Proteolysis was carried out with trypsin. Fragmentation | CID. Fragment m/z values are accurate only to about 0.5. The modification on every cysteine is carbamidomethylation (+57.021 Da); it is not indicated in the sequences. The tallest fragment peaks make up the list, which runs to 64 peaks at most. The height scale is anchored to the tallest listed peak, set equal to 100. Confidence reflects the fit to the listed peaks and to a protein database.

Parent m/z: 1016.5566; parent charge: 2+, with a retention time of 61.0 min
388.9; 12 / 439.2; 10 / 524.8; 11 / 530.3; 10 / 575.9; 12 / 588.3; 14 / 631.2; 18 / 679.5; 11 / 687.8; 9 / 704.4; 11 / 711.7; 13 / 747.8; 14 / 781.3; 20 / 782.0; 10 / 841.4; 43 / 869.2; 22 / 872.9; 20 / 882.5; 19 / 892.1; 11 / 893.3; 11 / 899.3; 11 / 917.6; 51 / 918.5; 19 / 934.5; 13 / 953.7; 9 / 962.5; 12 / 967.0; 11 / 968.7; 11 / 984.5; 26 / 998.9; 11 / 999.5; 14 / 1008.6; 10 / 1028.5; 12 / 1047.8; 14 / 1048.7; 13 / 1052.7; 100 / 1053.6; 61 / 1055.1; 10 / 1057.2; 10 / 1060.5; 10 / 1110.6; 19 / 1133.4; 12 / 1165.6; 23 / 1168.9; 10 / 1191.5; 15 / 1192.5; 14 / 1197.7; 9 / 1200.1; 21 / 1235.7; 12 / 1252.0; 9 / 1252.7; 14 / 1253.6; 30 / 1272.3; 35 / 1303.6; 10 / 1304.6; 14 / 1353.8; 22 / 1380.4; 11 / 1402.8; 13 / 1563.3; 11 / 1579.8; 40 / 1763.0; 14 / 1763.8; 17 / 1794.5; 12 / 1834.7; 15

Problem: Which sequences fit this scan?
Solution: TPAPSPQTSLPNPITYLTK[+6.0201]
Chance of being right: 0.99

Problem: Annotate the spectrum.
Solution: y4 = 530.3; y5 = 631.2; y7 = 841.4; y9 = 1052.7; y10 = 1165.6; y11 = 1252.7; y12 = 1353.8; y16 = 1763.0; y17 2+ = 917.6; b12 = 1191.5; y11-NH3 = 1235.7; b10-H2O = 962.5; b11-NH3 = 1060.5; y9 isotope = 1053.6

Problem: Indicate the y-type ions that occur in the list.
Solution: y4, y5, y7, y9, y10, y11, y12, y16 and y17.

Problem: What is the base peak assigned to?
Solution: Peak m/z 1052.7 -> y9: the last 9 residues (PNPITYLTK), charge 1+.